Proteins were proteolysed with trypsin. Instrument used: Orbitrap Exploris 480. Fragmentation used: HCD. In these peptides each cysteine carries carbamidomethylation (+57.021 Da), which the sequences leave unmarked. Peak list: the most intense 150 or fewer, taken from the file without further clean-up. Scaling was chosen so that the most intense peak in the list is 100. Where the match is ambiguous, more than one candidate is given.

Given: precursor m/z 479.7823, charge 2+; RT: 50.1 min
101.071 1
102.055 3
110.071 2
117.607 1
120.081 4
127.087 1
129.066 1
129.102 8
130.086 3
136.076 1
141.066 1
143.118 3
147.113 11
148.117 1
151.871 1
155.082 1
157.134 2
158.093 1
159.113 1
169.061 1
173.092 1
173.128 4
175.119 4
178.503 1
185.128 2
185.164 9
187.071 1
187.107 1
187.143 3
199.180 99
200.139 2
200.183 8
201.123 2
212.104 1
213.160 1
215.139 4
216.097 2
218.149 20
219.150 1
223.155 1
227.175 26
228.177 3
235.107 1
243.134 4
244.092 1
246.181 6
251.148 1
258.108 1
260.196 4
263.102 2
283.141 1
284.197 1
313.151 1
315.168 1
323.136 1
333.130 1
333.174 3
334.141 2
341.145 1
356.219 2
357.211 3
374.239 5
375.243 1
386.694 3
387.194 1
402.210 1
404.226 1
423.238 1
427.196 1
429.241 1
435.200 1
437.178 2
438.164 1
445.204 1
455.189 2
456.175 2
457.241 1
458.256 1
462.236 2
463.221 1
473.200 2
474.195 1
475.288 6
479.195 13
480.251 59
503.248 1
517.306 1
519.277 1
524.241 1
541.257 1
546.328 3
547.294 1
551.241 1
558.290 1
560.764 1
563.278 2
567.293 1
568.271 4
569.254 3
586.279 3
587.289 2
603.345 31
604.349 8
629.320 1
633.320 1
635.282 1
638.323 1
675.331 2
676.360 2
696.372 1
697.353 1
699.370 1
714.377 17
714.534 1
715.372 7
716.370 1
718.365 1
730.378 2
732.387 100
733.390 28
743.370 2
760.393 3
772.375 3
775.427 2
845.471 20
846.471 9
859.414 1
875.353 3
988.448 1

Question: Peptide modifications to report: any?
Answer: No modifications to list.

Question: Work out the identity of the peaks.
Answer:
| m/z | ion |
|---|---|
| 732.39 | y7 |
| 199.18 | a2 |
| 603.35 | y6 |
| 733.39 | y7 isotope |
| 227.18 | b2 |
| 845.47 | y8 |
| 714.38 | y7-H2O |
| 147.11 | y1 |
| 846.47 | y8 isotope |
| 200.18 | a2 isotope |
| 129.10 | y1-H2O |
| 604.35 | y6 isotope |
| 475.29 | y4 |
| 374.24 | y3 |
| 243.13 | int IE |
| 215.14 | int IE-CO |
| 260.20 | y2 |
| 130.09 | y1-NH3 |
| 546.33 | y5 |
| 228.18 | b2 isotope |
| 357.21 | y3-NH3 |
| 102.06 | Imm-E |
| 356.22 | b3 |
| 216.10 | int TN |
| 458.26 | y4-NH3 |
| 101.07 | int GA-CO |
| 169.06 | int EG-H2O |
| 129.07 | int GA |
| 187.07 | int EG |
| 148.12 | y1 isotope |
| 699.37 | b7 |
| 258.11 | int EGA |
| 423.24 | y8 2+ |
| 155.08 | int AT-H2O |
| 173.09 | int AT |
| 375.24 | y3 isotope |

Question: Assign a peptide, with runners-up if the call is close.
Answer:
* IIEGATNLK (prob. 99%)